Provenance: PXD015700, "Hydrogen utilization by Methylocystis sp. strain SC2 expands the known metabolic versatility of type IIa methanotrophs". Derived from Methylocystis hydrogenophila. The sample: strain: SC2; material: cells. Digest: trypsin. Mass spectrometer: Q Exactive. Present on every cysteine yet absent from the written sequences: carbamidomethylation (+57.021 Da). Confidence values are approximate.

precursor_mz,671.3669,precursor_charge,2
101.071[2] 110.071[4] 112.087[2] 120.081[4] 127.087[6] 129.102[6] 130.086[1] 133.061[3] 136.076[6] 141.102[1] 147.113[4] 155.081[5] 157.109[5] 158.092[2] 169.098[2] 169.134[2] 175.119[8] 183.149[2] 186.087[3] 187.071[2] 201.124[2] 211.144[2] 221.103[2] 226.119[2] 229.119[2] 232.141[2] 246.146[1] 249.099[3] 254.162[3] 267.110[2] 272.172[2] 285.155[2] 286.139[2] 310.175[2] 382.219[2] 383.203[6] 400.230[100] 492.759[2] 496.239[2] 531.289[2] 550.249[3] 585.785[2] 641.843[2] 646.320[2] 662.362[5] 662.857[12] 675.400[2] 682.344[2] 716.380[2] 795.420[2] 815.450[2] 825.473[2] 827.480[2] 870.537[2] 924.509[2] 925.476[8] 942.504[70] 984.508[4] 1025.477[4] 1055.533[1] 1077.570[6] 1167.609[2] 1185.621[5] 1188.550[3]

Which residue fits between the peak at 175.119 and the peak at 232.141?
The match is glycine (G): gap 57.022, residue mass 57.021.

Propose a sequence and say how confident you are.
RPEFLALDPAGR
Probability: 99%

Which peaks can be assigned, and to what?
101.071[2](unknown) 110.071[4](unknown) 112.087[2](R-17 immonium) 120.081[4](F immonium) 127.087[6](unknown) 129.102[6](unknown) 130.086[1](unknown) 133.061[3](unknown) 136.076[6](unknown) 141.102[1](internal-PA-28) 147.113[4](unknown) 155.081[5](unknown) 157.109[5](y1-18) 158.092[2](y1-17) 169.098[2](internal-PA) 169.134[2](unknown) 175.119[8](y1) 183.149[2](unknown) 186.087[3](unknown) 187.071[2](unknown) 201.124[2](internal-LD-28) 211.144[2](unknown) 221.103[2](unknown) 226.119[2](internal-PAG) 229.119[2](internal-LD) 232.141[2](y2) 246.146[1](unknown) 249.099[3](unknown) 254.162[3](b2) 267.110[2](unknown) 272.172[2](unknown) 285.155[2](unknown) 286.139[2](unknown) 310.175[2](unknown) 382.219[2](y4-18) 383.203[6](b3) 400.230[100](y4) 492.759[2](unknown) 496.239[2](unknown) 531.289[2](unknown) 550.249[3](unknown) 585.785[2](unknown) 641.843[2](unknown) 646.320[2](unknown) 662.362[5](precursor-18^2) 662.857[12](precursor-17^2) 675.400[2](unknown) 682.344[2](y7-17) 716.380[2](unknown) 795.420[2](unknown) 815.450[2](unknown) 825.473[2](unknown) 827.480[2](b7) 870.537[2](unknown) 924.509[2](unknown) 925.476[8](b8-17) 942.504[70](b8) 984.508[4](unknown) 1025.477[4](unknown) 1055.533[1](unknown) 1077.570[6](unknown) 1167.609[2](b11) 1185.621[5](y11) 1188.550[3](unknown)

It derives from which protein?
Glutathione S-transferase family protein (EHO51_05470, A0A3G8M526, Methylocystis rosea), residues 38 to 49.